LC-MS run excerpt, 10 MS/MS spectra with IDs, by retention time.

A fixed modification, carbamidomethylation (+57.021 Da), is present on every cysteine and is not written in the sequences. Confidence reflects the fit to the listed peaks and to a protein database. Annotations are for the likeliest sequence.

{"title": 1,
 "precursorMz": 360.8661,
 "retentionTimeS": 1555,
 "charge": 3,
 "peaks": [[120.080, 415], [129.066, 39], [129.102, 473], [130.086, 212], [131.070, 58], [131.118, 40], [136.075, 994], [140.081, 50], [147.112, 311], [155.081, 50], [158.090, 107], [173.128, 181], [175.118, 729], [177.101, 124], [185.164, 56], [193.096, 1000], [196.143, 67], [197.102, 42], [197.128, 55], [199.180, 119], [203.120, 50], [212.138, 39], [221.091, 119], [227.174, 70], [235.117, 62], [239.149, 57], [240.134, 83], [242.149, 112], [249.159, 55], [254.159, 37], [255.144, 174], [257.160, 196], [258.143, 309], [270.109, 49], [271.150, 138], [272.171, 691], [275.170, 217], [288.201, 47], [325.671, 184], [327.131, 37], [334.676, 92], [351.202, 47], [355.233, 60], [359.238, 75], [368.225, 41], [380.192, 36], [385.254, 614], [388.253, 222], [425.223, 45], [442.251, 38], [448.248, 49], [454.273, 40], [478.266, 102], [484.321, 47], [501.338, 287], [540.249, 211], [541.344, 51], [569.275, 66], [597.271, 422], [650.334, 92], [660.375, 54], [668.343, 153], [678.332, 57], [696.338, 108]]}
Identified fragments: 175.118 = y1 +R, 272.171 = y2 +P, 385.254 = y3 +L, 484.321 = y4 +V, 541.344 = y5 +G, 271.150 = b3 +GGR, 425.223 = b5 +PG, 540.249 = b6 +D, 597.271 = b7 +G, 696.338 = b8 +V, 158.090 = y1-NH3, 254.159 = y2-H2O, 255.144 = y2-NH3, 368.225 = y3-NH3, 678.332 = b8-H2O, 569.275 = a7, 668.343 = a8, 270.109 = internal PGD, 327.131 = internal PGDG
Putative peptide: GGRPGDGVLPR, 99%
Calculated monoisotopic mass: 1079.5836 Da; Precursor mass error: -6.6 ppm; Bond coverage: 7 of 10; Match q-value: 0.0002

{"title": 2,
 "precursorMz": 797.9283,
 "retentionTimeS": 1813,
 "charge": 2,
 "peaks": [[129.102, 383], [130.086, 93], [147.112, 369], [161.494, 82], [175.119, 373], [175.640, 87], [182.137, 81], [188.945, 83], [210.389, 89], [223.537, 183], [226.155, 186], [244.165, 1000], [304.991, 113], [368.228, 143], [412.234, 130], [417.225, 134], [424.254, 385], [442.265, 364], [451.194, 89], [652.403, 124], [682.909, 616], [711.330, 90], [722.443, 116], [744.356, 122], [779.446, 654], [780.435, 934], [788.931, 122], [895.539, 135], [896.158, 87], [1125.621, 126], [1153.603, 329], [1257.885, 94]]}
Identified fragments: 147.112 = y1 +K, 244.165 = y2 +P, 442.265 = y4 +PT, 652.403 = y6 +PI, 682.909 = y12++, 1153.603 = b10, 129.102 = y1-H2O, 130.086 = y1-NH3, 226.155 = y2-H2O, 424.254 = y4-H2O, 788.931 = precursor-H2O++, 417.225 = internal PYR
Putative peptide: DDPYRPAKPIPTPK, 90%
Calculated monoisotopic mass: 1593.8515 Da; Precursor mass error: -5.9 ppm; Bond coverage: 5 of 13; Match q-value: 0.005

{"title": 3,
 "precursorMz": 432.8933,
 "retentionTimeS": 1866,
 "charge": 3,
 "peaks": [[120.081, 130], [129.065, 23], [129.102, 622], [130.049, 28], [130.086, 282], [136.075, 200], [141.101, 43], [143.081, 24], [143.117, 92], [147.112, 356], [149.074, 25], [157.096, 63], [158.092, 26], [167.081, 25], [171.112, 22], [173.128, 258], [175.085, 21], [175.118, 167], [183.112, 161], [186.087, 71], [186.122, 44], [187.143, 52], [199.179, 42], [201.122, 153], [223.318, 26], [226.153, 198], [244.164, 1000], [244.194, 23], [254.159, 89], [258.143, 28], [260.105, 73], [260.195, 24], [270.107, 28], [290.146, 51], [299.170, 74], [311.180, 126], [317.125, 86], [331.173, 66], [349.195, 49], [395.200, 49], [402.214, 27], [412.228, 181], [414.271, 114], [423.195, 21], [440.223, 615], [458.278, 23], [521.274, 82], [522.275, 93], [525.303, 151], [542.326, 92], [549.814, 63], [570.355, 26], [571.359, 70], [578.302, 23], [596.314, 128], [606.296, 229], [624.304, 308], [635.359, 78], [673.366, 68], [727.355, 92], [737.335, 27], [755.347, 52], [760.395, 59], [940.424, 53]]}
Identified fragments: 147.112 = y1 +K, 244.164 = y2 +P, 414.271 = y4 +GI, 542.326 = y5 +Q, 673.366 = y6 +M, 760.395 = y7 +S, 254.159 = b2 +RP, 311.180 = b3 +G, 440.223 = b4 +E, 624.304 = b6 +PS, 755.347 = b7 +M, 940.424 = b9 +QG, 129.102 = y1-H2O, 130.086 = y1-NH3, 226.153 = y2-H2O, 525.303 = y5-NH3, 423.195 = b4-NH3, 606.296 = b6-H2O, 737.335 = b7-H2O, 412.228 = a4, 596.314 = a6, 727.355 = a7, 143.117 = internal GI-CO, 158.092 = internal QG-CO, 171.112 = internal GI, 186.087 = internal QG, 260.105 = internal MQ, 299.170 = internal QGI, 317.125 = internal MQG
Putative peptide: RPGEPSMQGIPK, 99%
Calculated monoisotopic mass: 1295.6656 Da; Precursor mass error: -5.8 ppm; Bond coverage: 10 of 11; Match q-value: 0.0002

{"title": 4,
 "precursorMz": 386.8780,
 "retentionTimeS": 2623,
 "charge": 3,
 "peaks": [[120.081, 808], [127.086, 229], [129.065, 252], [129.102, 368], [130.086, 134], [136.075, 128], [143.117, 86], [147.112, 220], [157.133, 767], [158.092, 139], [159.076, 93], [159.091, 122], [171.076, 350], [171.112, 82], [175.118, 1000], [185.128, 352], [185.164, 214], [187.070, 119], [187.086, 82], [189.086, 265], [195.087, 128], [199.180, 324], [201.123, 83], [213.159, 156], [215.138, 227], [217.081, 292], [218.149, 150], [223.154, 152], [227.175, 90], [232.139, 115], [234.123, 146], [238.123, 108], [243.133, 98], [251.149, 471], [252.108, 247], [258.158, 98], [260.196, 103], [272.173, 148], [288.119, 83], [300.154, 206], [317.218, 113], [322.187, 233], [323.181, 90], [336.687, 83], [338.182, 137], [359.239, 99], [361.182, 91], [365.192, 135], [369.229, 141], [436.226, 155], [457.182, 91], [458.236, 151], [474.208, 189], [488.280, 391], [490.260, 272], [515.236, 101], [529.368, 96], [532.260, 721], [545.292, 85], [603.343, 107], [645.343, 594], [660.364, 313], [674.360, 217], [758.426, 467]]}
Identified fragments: 175.118 = y1 +R, 338.182 = y2 +Y, 238.123 = y3++ +H, 532.260 = y4 +G, 645.343 = y5 +L, 758.426 = y6 +L, 217.081 = b2 +TD, 288.119 = b3 +A, 158.092 = y1-NH3, 515.236 = y4-NH3, 189.086 = a2, 300.154 = internal DAI, 136.075 = imm(Y)
Putative peptide: TDAILLGHYR, 99%
Calculated monoisotopic mass: 1157.6193 Da; Precursor mass error: -6.1 ppm; Bond coverage: 8 of 9; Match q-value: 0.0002

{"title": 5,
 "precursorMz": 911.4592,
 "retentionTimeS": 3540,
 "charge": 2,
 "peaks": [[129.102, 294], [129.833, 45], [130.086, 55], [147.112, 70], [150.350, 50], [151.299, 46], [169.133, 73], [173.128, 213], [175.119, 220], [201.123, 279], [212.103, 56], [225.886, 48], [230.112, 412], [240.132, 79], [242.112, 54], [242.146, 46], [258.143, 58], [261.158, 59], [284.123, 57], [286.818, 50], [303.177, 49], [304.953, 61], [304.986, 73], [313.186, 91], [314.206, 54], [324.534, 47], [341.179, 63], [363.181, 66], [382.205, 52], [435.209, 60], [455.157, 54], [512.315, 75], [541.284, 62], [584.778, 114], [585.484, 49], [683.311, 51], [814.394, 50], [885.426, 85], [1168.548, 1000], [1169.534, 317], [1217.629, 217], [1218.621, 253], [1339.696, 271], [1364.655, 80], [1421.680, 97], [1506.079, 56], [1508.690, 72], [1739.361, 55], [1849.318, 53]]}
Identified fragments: 175.119 = y1 +R, 303.177 = y2 +Q, 541.284 = y4 +TH, 814.394 = y6 +SW, 885.426 = y7 +A, 1168.548 = y10 +PGE, 584.778 = y10++, 1364.655 = y12 +PV, 1421.680 = y13 +G, 201.123 = b2 +SL, 314.206 = b3 +L, 173.128 = a2, 240.132 = internal LSG-H2O, 242.112 = internal SGP, 258.143 = internal LSG, 284.123 = internal PGE, 341.179 = internal SGPV
Putative peptide: SLLSGPVPGEASWTHQR, 99%
Calculated monoisotopic mass: 1820.9169 Da; Precursor mass error: -7.2 ppm; Bond coverage: 10 of 16; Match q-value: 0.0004

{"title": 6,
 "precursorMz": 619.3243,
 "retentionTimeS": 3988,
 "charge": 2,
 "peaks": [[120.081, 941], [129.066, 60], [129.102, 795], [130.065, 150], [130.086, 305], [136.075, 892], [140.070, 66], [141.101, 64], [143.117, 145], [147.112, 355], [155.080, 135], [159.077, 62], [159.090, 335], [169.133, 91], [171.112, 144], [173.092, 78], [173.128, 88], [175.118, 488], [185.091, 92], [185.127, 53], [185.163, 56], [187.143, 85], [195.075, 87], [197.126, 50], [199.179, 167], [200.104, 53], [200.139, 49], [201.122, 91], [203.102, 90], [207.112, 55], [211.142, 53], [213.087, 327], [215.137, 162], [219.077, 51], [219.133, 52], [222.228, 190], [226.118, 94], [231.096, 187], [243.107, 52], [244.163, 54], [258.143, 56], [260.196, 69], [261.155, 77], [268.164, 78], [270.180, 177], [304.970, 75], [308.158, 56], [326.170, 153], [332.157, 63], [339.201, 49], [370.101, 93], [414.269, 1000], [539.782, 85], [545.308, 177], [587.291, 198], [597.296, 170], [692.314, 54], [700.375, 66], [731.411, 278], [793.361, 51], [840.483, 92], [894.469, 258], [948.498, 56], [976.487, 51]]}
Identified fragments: 147.112 = y1 +K, 260.196 = y2 +L, 414.269 = y4 +PG, 545.308 = y5 +M, 731.411 = y7 +SV, 894.469 = y8 +Y, 231.096 = b2 +ET, 129.102 = y1-H2O, 130.086 = y1-NH3, 213.087 = b2-H2O, 326.170 = b3-H2O, 203.102 = a2, 268.164 = internal PGL, 136.075 = imm(Y)
Putative peptide: ETLYSVMPGLK, 99%
Calculated monoisotopic mass: 1236.6424 Da; Precursor mass error: -6.8 ppm; Bond coverage: 7 of 10; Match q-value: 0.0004

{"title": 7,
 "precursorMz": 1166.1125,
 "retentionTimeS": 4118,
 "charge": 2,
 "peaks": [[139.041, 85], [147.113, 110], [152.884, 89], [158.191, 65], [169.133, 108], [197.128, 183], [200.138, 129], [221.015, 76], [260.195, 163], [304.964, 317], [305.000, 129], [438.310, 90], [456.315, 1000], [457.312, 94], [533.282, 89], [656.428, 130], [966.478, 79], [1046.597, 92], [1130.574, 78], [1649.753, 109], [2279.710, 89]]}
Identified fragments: 147.113 = y1 +K, 260.195 = y2 +L, 456.315 = y4 +PV, 656.428 = y6 +SL, 533.282 = b5, 1130.574 = b11, 200.138 = a2, 169.133 = internal PV-CO, 197.128 = internal PV
Putative peptide: NLPAHGGQNQLDTSEISLPVLK, 90%
Calculated monoisotopic mass: 2330.2230 Da; Precursor mass error: -5.4 ppm; Bond coverage: 6 of 21; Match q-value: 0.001

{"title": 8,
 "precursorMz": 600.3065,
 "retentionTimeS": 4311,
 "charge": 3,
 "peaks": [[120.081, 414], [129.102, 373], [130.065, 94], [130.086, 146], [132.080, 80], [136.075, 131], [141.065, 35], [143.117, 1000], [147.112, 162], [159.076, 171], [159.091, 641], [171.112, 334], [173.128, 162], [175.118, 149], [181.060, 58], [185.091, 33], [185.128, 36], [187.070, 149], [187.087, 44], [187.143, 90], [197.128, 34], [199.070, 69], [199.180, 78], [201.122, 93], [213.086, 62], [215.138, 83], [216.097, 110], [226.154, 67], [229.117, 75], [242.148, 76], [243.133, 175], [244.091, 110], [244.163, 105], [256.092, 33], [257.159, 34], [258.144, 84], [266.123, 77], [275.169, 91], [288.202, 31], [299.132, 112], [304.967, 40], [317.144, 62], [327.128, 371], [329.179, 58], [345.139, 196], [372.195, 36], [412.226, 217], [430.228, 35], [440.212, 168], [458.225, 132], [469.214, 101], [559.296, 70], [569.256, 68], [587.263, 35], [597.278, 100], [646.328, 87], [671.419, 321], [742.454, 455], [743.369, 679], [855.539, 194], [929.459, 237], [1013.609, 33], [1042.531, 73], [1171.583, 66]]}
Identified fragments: 147.112 = y1 +K, 275.169 = y2 +Q, 412.226 = y3 +H, 559.296 = y4 +F, 646.328 = y5 +S, 372.195 = y6++ +P, 929.459 = y7 +W, 1042.531 = y8 +L, 1171.583 = y9 +E, 171.112 = b2 +AV, 129.102 = y1-H2O, 130.086 = y1-NH3, 257.159 = y2-H2O, 258.144 = y2-NH3, 143.117 = a2, 185.091 = internal PS, 185.128 = internal AL, 201.122 = internal VE-CO, 215.138 = internal LE-CO, 216.097 = internal SGA, 229.117 = internal VE, 242.148 = internal GAL, 243.133 = internal LE, 266.123 = internal HQ, 329.179 = internal SGAL, 345.139 = internal ESGA, 469.214 = internal PSFH, 597.278 = internal PSFHQ, 120.081 = imm(F), 159.091 = imm(W)
Putative peptide: AVESGALELWPSFHQK, 98%
Calculated monoisotopic mass: 1797.9050 Da; Precursor mass error: -4.1 ppm; Bond coverage: 10 of 15; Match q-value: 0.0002

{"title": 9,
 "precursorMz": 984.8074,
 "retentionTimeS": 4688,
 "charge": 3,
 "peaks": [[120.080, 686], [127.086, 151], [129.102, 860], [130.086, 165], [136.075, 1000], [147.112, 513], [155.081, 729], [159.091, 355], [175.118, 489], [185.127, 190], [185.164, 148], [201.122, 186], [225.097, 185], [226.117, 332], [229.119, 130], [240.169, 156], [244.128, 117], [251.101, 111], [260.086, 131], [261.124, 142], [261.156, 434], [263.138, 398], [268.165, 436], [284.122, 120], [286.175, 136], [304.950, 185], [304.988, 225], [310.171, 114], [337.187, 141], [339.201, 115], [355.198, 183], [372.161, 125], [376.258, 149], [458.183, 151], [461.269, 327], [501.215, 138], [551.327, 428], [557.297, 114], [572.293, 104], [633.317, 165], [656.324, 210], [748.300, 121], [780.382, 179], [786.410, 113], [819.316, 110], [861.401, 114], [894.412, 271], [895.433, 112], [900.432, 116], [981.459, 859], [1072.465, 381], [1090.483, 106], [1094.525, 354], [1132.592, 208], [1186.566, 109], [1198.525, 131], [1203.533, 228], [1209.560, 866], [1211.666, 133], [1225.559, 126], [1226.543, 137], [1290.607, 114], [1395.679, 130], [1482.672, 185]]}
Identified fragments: 147.112 = y1 +K, 261.156 = y2 +N, 461.269 = y4 +SI, 633.317 = y6 +GD, 780.382 = y7 +F, 981.459 = y9 +SN, 1209.560 = y11 +DI, 1395.679 = y13 +SV, 185.127 = b2 +LA, 286.175 = b3 +T, 557.297 = b6 +AAE, 786.410 = b8 +QT, 1090.483 = b11 +CSG, 129.102 = y1-H2O, 130.086 = y1-NH3, 244.128 = y2-NH3, 1290.607 = y12-H2O, 268.165 = b3-H2O, 339.201 = b4-H2O, 1072.465 = b11-H2O, 260.086 = internal GDS, 355.198 = internal SGLP, 120.080 = imm(F)
Putative peptide: LATAAEQTCSGLPGLSSVDISNFGDSINK, 90%
Calculated monoisotopic mass: 2951.4182 Da; Precursor mass error: -6.0 ppm; Bond coverage: 13 of 28; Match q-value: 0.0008

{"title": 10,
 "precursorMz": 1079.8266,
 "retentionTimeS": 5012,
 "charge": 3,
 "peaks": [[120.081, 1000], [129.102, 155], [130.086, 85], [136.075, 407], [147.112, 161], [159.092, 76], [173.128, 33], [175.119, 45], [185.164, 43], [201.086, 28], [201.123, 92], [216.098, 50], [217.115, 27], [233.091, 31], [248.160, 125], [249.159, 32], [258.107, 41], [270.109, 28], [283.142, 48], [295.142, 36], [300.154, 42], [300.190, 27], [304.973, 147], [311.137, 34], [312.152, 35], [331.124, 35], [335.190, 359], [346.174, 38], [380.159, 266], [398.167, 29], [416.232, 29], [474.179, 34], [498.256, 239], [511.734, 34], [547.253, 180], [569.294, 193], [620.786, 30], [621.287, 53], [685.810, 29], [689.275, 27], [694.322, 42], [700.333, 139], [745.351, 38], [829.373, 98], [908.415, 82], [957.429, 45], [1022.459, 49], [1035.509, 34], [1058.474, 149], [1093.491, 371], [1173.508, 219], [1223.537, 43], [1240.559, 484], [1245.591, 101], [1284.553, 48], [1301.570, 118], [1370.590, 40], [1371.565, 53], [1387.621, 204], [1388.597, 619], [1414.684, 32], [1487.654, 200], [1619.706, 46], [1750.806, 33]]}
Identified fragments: 147.112 = y1 +K, 248.160 = y2 +T, 335.190 = y3 +S, 498.256 = y4 +Y, 569.294 = y5 +A, 700.333 = y6 +M, 829.373 = y7 +E, 957.429 = y8 +Q, 1058.474 = y9 +T, 1173.508 = y10 +D, 1301.570 = y11 +Q, 1388.597 = y12 +S, 1487.654 = y13 +V, 416.232 = b4, 745.351 = b7 +AEE, 908.415 = b8 +Y, 1022.459 = b9 +N, 511.734 = b9++, 1093.491 = b10 +A, 547.253 = b10++, 1240.559 = b11 +F, 620.786 = b11++, 1387.621 = b12 +F, 694.322 = b12++, 1750.806 = b15 +YSL, 1370.590 = b24++, 129.102 = y1-H2O, 130.086 = y1-NH3, 159.092 = y3-H2O++, 1284.553 = y11-NH3, 1371.565 = y12-NH3, 1223.537 = b11-NH3, 685.810 = b12-NH3++, 1619.706 = b14-H2O, 173.128 = internal SL-CO, 201.086 = internal AE, 201.123 = internal SL, 216.098 = internal SQ, 258.107 = internal QE, 283.142 = internal FY-CO, 295.142 = internal FF, 300.154 = internal VAE, 300.190 = internal SLV, 311.137 = internal FY, 331.124 = internal SQD, 380.159 = internal FYS-H2O, 398.167 = internal FYS, 474.179 = internal DTQE, 120.081 = imm(F), 136.075 = imm(Y)
Putative peptide: KGMVAEEYNAFFYSLVSQDTQEMAYSTK, 99%
Calculated monoisotopic mass: 3236.4682 Da; Precursor mass error: -3.2 ppm; Bond coverage: 20 of 27; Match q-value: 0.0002

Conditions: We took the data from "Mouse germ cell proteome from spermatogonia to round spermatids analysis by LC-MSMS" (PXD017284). Sample source (organism): Mus musculus. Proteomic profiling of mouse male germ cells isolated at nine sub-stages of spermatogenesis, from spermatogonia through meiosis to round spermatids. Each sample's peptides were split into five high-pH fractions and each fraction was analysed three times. Lysis in urea/thiourea/SDS buffer, DTT reduction, IAM alkylation, trypsin digestion; high-pH reversed-phase fractionation into five fractions; Ultimate 3000 nanoLC with Q Exactive HF data-dependent MS/MS. The digesting enzyme was trypsin. Instrument = Q Exactive HF; fragmentation = HCD.